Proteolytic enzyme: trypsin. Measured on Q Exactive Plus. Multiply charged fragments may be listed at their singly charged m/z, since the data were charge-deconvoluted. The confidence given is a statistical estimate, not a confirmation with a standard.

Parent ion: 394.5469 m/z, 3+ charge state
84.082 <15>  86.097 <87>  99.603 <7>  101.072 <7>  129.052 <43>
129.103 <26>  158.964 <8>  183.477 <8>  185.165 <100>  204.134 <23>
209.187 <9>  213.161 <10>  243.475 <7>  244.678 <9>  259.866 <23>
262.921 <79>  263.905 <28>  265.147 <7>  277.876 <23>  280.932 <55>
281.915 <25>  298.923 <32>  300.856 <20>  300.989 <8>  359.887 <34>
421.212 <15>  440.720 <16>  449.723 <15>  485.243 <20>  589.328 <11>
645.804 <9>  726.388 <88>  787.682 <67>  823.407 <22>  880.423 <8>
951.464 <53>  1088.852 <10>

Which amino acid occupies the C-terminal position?
Lysine, written K.

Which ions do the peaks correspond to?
[(204.134, "y2"), (589.328, "y6"), (726.388, "y7"), (421.212, "y8²⁺"), (449.723, "y9²⁺"), (485.243, "y10²⁺"), (213.161, "b2"), (129.103, "y1-H2O"), (823.407, "y8-H2O"), (880.423, "y9-H2O"), (440.720, "y9-H2O²⁺"), (951.464, "y10-H2O"), (185.165, "a2"), (84.082, "immonium K-NH3"), (86.097, "immonium L/I")]

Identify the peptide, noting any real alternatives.
VIAGDHKGAEGK - high